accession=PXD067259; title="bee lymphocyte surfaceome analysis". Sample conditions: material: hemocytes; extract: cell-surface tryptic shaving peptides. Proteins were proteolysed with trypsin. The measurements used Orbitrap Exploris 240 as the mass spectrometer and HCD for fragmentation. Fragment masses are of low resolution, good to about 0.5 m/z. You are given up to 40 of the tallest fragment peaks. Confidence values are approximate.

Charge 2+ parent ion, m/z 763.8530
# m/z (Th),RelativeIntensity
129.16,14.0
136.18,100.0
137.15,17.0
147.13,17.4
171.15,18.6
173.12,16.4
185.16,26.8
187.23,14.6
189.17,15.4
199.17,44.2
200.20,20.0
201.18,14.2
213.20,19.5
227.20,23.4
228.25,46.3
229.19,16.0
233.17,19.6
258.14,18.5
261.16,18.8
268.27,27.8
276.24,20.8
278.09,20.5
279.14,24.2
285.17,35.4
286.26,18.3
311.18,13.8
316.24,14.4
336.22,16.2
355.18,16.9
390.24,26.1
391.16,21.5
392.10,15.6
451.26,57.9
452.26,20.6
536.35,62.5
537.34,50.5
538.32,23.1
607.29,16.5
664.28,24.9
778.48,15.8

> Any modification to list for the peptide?
The answer is no.

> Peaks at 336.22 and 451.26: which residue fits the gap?
The step is 115.04; aspartate (D) has residue mass 115.03 and matches it.

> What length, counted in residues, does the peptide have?
14 residues long.

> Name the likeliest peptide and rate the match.
DGYDDIAIGAPYEK (confidence 0.99)

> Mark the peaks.
136.18 is imm. Y, 536.35 is y4, 451.26 is b4, 664.28 is y6, 276.24 is y2, 452.26 is b4 iso1, 258.14 is y2-H2O, 147.13 is y1, 607.29 is y5, 173.12 is b2, 336.22 is b3, 129.16 is y1-H2O

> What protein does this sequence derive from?
Integrin alpha-PS1 isoform X1 (LOC552742, A0A7M7RDN6), residues 386 to 399.

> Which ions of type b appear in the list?
b2, b3 and b4.

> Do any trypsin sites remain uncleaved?
Missed cleavages: none.

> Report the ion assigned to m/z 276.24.
That's y2 at m/z 276.24, in other words the last 2 residues (EK), charge 1+.